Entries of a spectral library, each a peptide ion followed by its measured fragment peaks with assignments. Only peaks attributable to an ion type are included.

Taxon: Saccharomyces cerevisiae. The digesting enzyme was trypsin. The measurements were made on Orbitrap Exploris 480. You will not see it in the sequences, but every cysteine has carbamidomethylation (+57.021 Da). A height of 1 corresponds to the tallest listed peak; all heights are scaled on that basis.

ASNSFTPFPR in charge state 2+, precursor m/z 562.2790
120.08=0.280 immonium F;131.08=0.188 a2;159.08=0.169 b2;174.09=0.084 internal-SN-CO;175.12=0.163 y1;
184.07=0.082 internal-SN-H2O;202.08=0.230 internal-SN;255.15=0.206 y2-NH3;272.17=0.221 y2;342.14=0.101 b4-H2O;
360.15=0.065 b4;419.24=0.079 y3;516.29=1.000 y4;617.34=0.665 y5;764.41=0.355 y6;
851.44=0.247 y7;965.47=0.098 y8
ID confidence: 0.99

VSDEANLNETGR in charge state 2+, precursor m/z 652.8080
159.11=0.259 a2;169.10=0.113 b2-H2O;175.12=0.075 y1;187.11=0.240 b2;203.07=0.167 internal-SD;
217.08=0.062 internal-DE-CO;245.08=0.224 internal-DE;284.12=0.153 b3-H2O;302.13=0.117 b3;316.11=0.121 internal-DEA;
332.11=0.170 internal-SDE;333.19=0.150 y3;403.15=0.152 internal-SDEA;462.23=0.118 y4;502.21=0.113 b5;
576.27=0.793 y5;689.36=0.611 y6;786.38=0.111 y7-NH3;803.40=1.000 y7;857.42=0.103 y8-NH3;
874.44=0.824 y8;985.48=0.076 y9-H2O;1003.48=0.275 y9;1101.48=0.100 y10-NH3;1118.51=0.672 y10;
1187.52=0.092 y11-H2O;1205.54=0.622 y11
ID confidence: 0.99

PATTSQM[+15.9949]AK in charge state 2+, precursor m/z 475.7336
129.10=0.136 y1-H2O;130.09=0.065 y1-NH3;141.10=1.000 a2;147.11=0.085 y1;169.10=0.738 b2;
173.09=0.043 internal-AT;218.15=0.065 y2;270.14=0.092 b3;301.19=0.065 y3-CH4SO;365.19=0.153 y3;
418.20=0.074 internal-TTSQ;443.74=0.121 p-CH4SO^2+;466.73=0.195 p-H2O^2+;516.28=0.154 y5-CH4SO;580.27=0.258 y5;
586.28=0.049 b6;617.32=0.233 y6-CH4SO;663.31=0.033 y6-H2O;681.32=0.311 y6;718.37=0.741 y7-CH4SO;
764.36=0.049 y7-H2O;782.37=0.681 y7;789.41=0.603 y8-CH4SO;835.40=0.125 y8-H2O;853.41=0.573 y8
ID confidence: 0.99

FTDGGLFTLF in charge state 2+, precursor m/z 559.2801
120.08=1.000 immonium F;166.09=0.593 y1;187.14=0.126 internal-TL-CO;215.14=0.052 internal-TL;221.13=0.077 a2;
228.13=0.028 internal-GGL;230.08=0.051 internal-DGG;231.11=0.066 b2-H2O;249.12=0.093 b2;279.17=0.110 y2;
331.12=0.033 internal-TDGG;343.16=0.064 internal-DGGL;364.15=0.028 b3;375.20=0.030 internal-GGLF;478.20=0.047 b5;
563.28=0.108 a6;573.27=0.152 b6-H2O;591.28=0.130 b6;720.34=0.050 b7-H2O;821.39=0.065 b8-H2O
ID confidence: 0.99